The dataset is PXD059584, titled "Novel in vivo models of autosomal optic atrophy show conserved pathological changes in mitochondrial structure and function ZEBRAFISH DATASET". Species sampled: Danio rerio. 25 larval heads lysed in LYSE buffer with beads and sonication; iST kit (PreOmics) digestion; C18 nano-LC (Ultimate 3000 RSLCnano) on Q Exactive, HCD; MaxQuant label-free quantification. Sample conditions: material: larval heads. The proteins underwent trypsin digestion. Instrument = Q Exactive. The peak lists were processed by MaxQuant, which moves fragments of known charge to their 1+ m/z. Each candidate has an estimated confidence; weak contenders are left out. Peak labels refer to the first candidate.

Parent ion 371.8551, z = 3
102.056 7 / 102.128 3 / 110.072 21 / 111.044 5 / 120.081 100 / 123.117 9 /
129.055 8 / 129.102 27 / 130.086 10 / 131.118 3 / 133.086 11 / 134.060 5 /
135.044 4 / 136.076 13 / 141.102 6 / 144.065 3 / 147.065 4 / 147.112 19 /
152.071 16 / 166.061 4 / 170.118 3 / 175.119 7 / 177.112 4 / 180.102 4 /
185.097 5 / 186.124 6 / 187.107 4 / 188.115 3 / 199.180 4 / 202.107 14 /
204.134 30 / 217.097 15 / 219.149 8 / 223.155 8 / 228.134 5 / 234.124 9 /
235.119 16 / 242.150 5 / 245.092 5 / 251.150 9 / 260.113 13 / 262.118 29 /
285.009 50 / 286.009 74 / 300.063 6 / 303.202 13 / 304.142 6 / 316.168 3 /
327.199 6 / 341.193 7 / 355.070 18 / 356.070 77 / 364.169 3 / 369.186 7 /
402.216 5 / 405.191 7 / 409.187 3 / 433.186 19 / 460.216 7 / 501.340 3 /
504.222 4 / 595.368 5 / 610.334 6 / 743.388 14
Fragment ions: none made
Proposed sequence: none found
Observed mass: 1112.543 Da